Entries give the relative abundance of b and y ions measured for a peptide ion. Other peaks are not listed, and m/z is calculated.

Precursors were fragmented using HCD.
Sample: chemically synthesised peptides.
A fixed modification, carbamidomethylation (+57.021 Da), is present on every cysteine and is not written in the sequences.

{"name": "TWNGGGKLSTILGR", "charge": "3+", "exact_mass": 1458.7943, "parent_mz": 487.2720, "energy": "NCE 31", "ms2": [[175.1190, 9, "y1"], [232.1404, 9, "y2"], [288.1343, 33, "b2"], [345.2245, 16, "y3"], [458.3085, 10, "y4"], [472.7980, 2, "y9²⁺"], [501.3087, 6, "y10²⁺"], [529.8195, 38, "y11²⁺"], [559.3562, 15, "y5"], [586.8409, 100, "y12²⁺"], [646.3882, 51, "y6"], [679.8806, 6, "y13²⁺"], [759.4723, 46, "y7"], [887.5673, 5, "y8"], [944.5887, 5, "y9"], [1001.6102, 2, "y10"]]}

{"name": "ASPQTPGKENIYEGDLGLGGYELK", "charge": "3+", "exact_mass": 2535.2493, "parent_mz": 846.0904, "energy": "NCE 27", "ms2": [[147.1128, 7, "y1"], [159.0764, 5, "b2"], [260.1969, 13, "y2"], [384.1878, 5, "b4"], [389.2395, 9, "y3"], [475.2713, 2, "y9²⁺"], [485.2354, 20, "b5"], [505.7487, 5, "b10²⁺"], [552.3028, 6, "y4"], [562.2908, 10, "b11²⁺"], [582.2882, 1, "b6"], [609.3243, 17, "y5"], [625.8168, 3, "y12²⁺"], [643.8224, 5, "b12²⁺"], [666.3457, 67, "y6"], [707.3484, 10, "y13²⁺"], [708.3437, 9, "b13²⁺"], [736.8544, 1, "b14²⁺"], [763.8905, 3, "y14²⁺"], [779.4298, 22, "y7"], [836.4512, 100, "y8"], [850.9099, 4, "b16²⁺"], [879.4207, 6, "b17²⁺"], [885.4332, 2, "y16²⁺"], [896.4472, 2, "b9"], [935.9627, 1, "b18²⁺"], [949.5353, 27, "y9"], [977.9915, 3, "y18²⁺"], [1010.4902, 7, "b10"], [1026.5178, 68, "y19²⁺"], [1064.5623, 14, "y10"], [1077.0416, 34, "y20²⁺"], [1121.5837, 53, "y11"], [1123.5742, 21, "b11"], [1141.0709, 3, "y21²⁺"], [1189.5974, 12, "y22²⁺"], [1250.6263, 30, "y12"], [1286.6376, 3, "b12"], [1413.6897, 21, "y13"], [1415.6802, 6, "b13"], [1526.7737, 2, "y14"], [1587.7285, 2, "b15"]]}

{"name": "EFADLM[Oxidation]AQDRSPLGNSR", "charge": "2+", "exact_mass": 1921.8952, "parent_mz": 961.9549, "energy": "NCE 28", "ms2": [[175.1190, 15, "y1"], [262.1510, 5, "y2"], [277.1183, 5, "b2"], [433.2154, 9, "y4"], [443.7463, 37, "y8²⁺"], [463.1823, 8, "b4"], [565.2891, 6, "y10²⁺"], [576.2664, 7, "b5"], [600.8076, 5, "y11²⁺"], [643.3522, 19, "y6"], [674.3253, 4, "y12²⁺"], [730.3842, 22, "y7"], [730.8674, 100, "y13²⁺"], [788.3808, 3, "y14²⁺"], [823.8994, 3, "y15²⁺"], [886.4854, 41, "y8"], [897.4336, 14, "y16²⁺"], [922.3975, 3, "b8"], [1037.4244, 8, "b9"], [1193.5255, 4, "b10"]]}

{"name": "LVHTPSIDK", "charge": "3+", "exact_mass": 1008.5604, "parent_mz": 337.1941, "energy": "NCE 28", "ms2": [[147.1128, 67, "y1"], [175.6130, 6, "b3²⁺"], [188.1155, 1, "y3²⁺"], [213.1598, 5, "b2"], [226.1368, 3, "b4²⁺"], [262.1397, 100, "y2"], [274.6632, 2, "b5²⁺"], [280.1579, 34, "y5²⁺"], [318.1792, 2, "b6²⁺"], [350.2187, 64, "b3"], [375.2238, 41, "y3"], [399.2112, 66, "y7²⁺"], [448.7455, 27, "y8²⁺"], [451.2664, 26, "b4"], [462.2558, 62, "y4"], [559.3086, 85, "y5"], [635.3511, 13, "b6"], [660.3563, 76, "y6"], [797.4152, 5, "y7"]]}

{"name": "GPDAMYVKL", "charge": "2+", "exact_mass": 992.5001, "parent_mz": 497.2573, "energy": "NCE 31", "ms2": [[132.1019, 14, "y1"], [155.0815, 43, "b2"], [260.1969, 100, "y2"], [270.1085, 72, "b3"], [341.1456, 28, "b4"], [359.2653, 23, "y3"], [431.7100, 2, "b8²⁺"], [468.7466, 46, "y8²⁺"], [472.1860, 11, "b5"], [522.3286, 34, "y4"], [635.2494, 11, "b6"], [653.3691, 39, "y5"], [724.4062, 33, "y6"], [734.3178, 10, "b7"], [839.4332, 64, "y7"], [862.4128, 4, "b8"]]}

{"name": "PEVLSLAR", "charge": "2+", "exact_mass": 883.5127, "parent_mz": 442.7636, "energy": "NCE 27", "ms2": [[175.1190, 5, "y1"], [227.1026, 71, "b2"], [246.1561, 3, "y2"], [326.1711, 28, "b3"], [359.2401, 5, "y3"], [439.2551, 4, "b4"], [446.2722, 36, "y4"], [526.2871, 1, "b5"], [559.3562, 58, "y5"], [658.4246, 100, "y6"], [787.4672, 55, "y7"]]}

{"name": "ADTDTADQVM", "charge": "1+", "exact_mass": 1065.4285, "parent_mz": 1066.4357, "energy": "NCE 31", "ms2": [[150.0583, 14, "y1"], [187.0713, 16, "b2"], [288.1190, 71, "b3"], [403.1460, 72, "b4"], [504.1936, 100, "b5"], [575.2308, 56, "b6"], [690.2577, 60, "b7"], [818.3163, 54, "b8"], [917.3847, 18, "b9"]]}

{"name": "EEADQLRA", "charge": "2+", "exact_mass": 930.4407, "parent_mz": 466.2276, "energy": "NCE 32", "ms2": [[246.1561, 25, "y2"], [259.0925, 14, "b2"], [301.6665, 5, "y5²⁺"], [359.2401, 38, "y3"], [487.2987, 62, "y4"], [602.3256, 68, "y5"], [673.3628, 100, "y6"], [802.4053, 14, "y7"]]}

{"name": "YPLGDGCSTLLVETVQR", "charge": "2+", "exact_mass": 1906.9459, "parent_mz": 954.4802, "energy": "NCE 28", "ms2": [[175.1190, 10, "y1"], [261.1234, 35, "b2"], [303.1775, 8, "y2"], [374.2074, 20, "b3"], [402.2459, 6, "y3"], [431.2289, 9, "b4"], [503.2936, 29, "y4"], [546.2559, 26, "b5"], [603.2773, 5, "b6"], [632.3362, 46, "y5"], [731.4046, 39, "y6"], [763.3079, 9, "b7"], [767.8801, 4, "y14²⁺"], [824.4222, 13, "y15²⁺"], [844.4887, 39, "y7"], [850.3400, 4, "b8"], [872.9485, 100, "y16²⁺"], [951.3876, 4, "b9"], [957.5728, 20, "y8"], [1058.6205, 16, "y9"], [1064.4717, 10, "b10"], [1145.6525, 23, "y10"], [1177.5558, 10, "b11"], [1276.6241, 9, "b12"], [1305.6831, 9, "y11"], [1362.7046, 30, "y12"], [1405.6667, 5, "b13"], [1477.7316, 11, "y13"], [1534.7529, 35, "y14"], [1647.8370, 13, "y15"]]}

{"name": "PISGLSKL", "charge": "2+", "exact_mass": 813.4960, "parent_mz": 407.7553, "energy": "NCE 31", "ms2": [[132.1019, 24, "y1"], [211.1441, 35, "b2"], [260.1969, 47, "y2"], [298.1761, 11, "b3"], [347.2289, 37, "y3"], [355.1976, 19, "b4"], [468.2816, 9, "b5"], [517.3344, 13, "y5"], [604.3665, 100, "y6"], [717.4505, 35, "y7"]]}

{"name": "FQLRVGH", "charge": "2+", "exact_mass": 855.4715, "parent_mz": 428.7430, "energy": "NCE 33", "ms2": [[156.0768, 100, "y1"], [213.0982, 11, "y2"], [276.1343, 8, "b2"], [312.1666, 4, "y3"], [468.2677, 6, "y4"], [545.3195, 8, "b4"], [581.3518, 38, "y5"], [644.3879, 2, "b5"], [701.4093, 12, "b6"], [709.4104, 20, "y6"]]}

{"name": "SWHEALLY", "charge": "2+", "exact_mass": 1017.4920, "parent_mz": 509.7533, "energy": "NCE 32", "ms2": [[182.0812, 100, "y1"], [295.1652, 19, "y2"], [306.1323, 2, "b5²⁺"], [411.1775, 19, "b3"], [540.2201, 32, "b4"], [611.2573, 93, "b5"], [724.3413, 84, "b6"], [837.4254, 15, "b7"]]}

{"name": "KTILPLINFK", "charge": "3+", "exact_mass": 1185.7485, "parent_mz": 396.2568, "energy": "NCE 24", "ms2": [[147.1128, 4, "y1"], [228.6627, 1, "b4²⁺"], [230.1499, 2, "b2"], [261.1577, 5, "y4²⁺"], [277.1891, 15, "b5²⁺"], [294.1812, 13, "y2"], [343.2340, 35, "b3"], [366.2262, 56, "y6²⁺"], [408.2242, 33, "y3"], [422.7682, 2, "y7²⁺"], [456.3181, 94, "b4"], [521.3082, 100, "y4"], [553.3708, 33, "b5"], [634.3923, 41, "y5"], [666.4549, 25, "b6"], [731.4450, 45, "y6"]]}

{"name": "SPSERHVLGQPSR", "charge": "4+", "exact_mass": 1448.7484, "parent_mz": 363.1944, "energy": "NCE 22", "ms2": [[175.1190, 8, "y1"], [180.1055, 26, "y3²⁺"], [185.0921, 4, "b2"], [262.1510, 17, "y2"], [265.1366, 2, "b7³⁺"], [298.5032, 1, "y8³⁺"], [302.8312, 4, "b8³⁺"], [321.8384, 4, "b9³⁺"], [347.6670, 19, "b6²⁺"], [359.2037, 100, "y3"], [364.5246, 5, "b10³⁺"], [397.2012, 27, "b7²⁺"], [422.5618, 2, "y11³⁺"], [447.2512, 5, "y8²⁺"], [453.7432, 20, "b8²⁺"], [454.9128, 5, "y12³⁺"], [482.2540, 36, "b9²⁺"], [487.2623, 12, "y4"], [544.2838, 2, "y5"], [546.2833, 14, "b10²⁺"], [557.2678, 1, "b5"], [694.3267, 12, "b6"], [793.3951, 4, "b7"], [963.5007, 1, "b9"]]}